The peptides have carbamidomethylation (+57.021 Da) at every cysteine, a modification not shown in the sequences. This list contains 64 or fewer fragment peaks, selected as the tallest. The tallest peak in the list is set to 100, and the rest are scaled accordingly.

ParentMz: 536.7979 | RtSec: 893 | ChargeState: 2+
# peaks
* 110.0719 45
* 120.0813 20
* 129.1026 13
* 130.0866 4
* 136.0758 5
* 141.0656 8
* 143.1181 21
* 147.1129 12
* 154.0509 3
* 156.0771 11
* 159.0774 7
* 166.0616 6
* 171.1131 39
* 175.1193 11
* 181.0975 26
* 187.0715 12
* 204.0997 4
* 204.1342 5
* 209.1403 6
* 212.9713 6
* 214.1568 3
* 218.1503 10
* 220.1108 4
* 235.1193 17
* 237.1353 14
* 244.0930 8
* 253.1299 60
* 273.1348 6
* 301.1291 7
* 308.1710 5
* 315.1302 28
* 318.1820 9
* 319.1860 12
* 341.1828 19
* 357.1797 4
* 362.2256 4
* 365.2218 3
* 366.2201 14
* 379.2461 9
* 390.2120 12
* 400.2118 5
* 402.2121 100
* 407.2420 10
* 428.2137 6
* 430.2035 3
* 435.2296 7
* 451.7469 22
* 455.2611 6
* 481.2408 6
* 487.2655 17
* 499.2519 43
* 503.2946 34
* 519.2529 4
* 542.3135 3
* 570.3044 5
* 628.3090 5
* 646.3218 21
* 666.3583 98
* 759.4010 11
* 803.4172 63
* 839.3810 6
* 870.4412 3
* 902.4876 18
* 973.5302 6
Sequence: VAVHYLNTR
Probability: 99%
Next best: none
Mods: none
Chemical formula: C48H77N15O13
Calculated mass: 1071.5825 Da
Precursor mass error: -1.2 ppm
Intensity explained: 55%
Bond coverage: 7 of 8
Protein's organism: Danio rerio
Stretches of unproven order: N7-T8
Annotation: 110.0719 imm H | 136.0758 imm Y | 143.1181 a2 | 171.1131 b2 | 175.1193 y1 | 209.1403 internal-VH-28 | 237.1353 internal-VH | 273.1348 internal-HY-28 | 301.1291 internal-HY | 308.1710 internal-AVH | 379.2461 a4 | 390.2120 y3 | 402.2121 y6^2+ | 407.2420 b4 | 451.7469 y7^2+ | 487.2655 y8^2+ | 503.2946 y4 | 542.3135 a5 | 570.3044 b5 | 666.3583 y5 | 803.4172 y6 | 902.4876 y7 | 973.5302 y8

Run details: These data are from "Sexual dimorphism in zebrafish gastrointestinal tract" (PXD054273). The sample analysed here came from Danio rerio. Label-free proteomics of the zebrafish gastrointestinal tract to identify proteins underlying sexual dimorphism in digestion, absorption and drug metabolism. Conditions of this sample: material: gastrointestinal tract. Cleaved with trypsin. Recorded with HCD fragmentation (instrument: Q Exactive HF).